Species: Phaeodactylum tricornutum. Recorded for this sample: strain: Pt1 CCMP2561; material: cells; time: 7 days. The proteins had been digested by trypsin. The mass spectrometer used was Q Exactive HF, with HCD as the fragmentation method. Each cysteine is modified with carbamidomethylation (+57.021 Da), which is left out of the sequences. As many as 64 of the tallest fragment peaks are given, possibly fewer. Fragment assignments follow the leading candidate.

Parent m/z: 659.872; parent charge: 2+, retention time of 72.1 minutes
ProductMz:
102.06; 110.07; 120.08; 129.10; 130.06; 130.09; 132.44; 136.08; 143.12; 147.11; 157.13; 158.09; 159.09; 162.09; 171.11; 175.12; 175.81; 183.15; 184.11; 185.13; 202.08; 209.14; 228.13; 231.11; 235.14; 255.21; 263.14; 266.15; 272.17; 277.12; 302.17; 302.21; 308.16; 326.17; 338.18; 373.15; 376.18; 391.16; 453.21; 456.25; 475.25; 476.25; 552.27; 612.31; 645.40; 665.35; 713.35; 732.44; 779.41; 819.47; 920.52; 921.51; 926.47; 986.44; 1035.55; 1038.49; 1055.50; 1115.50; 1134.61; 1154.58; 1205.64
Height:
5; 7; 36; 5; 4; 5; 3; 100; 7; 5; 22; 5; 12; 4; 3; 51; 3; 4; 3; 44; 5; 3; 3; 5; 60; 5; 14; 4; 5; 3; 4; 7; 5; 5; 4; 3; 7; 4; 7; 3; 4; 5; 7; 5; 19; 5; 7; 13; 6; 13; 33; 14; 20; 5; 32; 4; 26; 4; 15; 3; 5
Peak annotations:
| m/z | ion |
|---|---|
| 175.12 | y1 +R |
| 645.40 | y5 |
| 732.44 | y6 +S |
| 819.47 | y7 +S |
| 920.52 | y8 +T |
| 1035.55 | y9 +D |
| 1134.61 | y10 +V |
| 1205.64 | y11 +A |
| 185.13 | b2 +IA |
| 158.09 | y1-NH3 |
| 157.13 | a2 |
| 120.08 | F immonium |
Rank 1: IAVDTSSPIFLR
How sure: 99%
Monoisotopic mass: 1317.7293 Da | Share of listed intensity explained: 39% | Bonds covered: 8 of 11 | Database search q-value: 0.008 | From protein: GLNA, glutamine synthase (GLNA, B7G6Q6) | Position in protein: 154-165 | Species: Phaeodactylum tricornutum | Precursor neutral mass: 1317.729 Da | Specificity: one end was not made by the enzyme | Order taken from the database: P8-L11